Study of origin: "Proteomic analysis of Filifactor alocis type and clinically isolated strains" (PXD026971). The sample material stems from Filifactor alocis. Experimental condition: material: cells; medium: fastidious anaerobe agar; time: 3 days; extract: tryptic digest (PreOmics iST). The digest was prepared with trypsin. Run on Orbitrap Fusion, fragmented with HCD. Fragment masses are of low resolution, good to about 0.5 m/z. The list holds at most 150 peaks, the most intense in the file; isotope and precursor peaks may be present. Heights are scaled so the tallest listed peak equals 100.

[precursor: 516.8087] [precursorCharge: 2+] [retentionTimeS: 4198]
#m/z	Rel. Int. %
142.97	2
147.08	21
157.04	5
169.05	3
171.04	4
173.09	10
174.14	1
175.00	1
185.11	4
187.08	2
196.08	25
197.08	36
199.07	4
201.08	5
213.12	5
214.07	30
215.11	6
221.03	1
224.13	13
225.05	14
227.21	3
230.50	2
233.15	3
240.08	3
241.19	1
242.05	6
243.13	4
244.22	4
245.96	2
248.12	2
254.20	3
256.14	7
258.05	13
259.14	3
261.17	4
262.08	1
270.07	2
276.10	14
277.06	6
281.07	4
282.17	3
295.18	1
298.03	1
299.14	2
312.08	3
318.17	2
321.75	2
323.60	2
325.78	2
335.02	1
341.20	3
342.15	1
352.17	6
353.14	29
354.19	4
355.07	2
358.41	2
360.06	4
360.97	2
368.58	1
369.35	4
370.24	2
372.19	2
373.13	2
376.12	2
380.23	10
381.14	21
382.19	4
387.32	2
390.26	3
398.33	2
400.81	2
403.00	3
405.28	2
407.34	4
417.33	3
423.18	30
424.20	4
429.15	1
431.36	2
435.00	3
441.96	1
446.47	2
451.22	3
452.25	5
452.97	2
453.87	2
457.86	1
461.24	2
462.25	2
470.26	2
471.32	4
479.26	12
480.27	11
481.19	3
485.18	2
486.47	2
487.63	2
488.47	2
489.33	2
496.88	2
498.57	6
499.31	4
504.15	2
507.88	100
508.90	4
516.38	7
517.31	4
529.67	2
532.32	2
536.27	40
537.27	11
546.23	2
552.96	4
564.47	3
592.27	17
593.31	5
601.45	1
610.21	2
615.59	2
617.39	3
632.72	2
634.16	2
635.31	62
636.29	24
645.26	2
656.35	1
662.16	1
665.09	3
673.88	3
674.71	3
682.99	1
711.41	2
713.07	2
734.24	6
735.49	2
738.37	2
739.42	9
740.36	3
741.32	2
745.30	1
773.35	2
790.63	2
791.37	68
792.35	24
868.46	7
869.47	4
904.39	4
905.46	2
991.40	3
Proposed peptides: {"QLGVVLFEK": 0.99}
Mods: none; Chemical formula: C49H81N11O13; Calculated mass: 1031.6015 Da; Precursor error: +1.3 ppm; Order taken from the database: Q1-L2
Ion assignments: 147.08 -> y1, 214.07 -> a2, 224.13 -> b2-H2O, 225.05 -> b2-NH3, 242.05 -> b2, 258.05 -> y2-H2O, 276.10 -> y2, 281.07 -> b3-H2O, 299.14 -> b3, 380.23 -> b4-H2O, 381.14 -> b4-NH3, 382.19 -> b4-NH3 isotope, 423.18 -> y3, 424.20 -> y3 isotope, 479.26 -> b5-H2O, 507.88 -> p-H2O(2+), 536.27 -> y4, 537.27 -> y4 isotope, 592.27 -> b6-H2O, 617.39 -> y5-H2O, 635.31 -> y5, 636.29 -> y5 isotope, 739.42 -> b7-H2O, 791.37 -> y7, 792.35 -> y7 isotope, 868.46 -> b8-H2O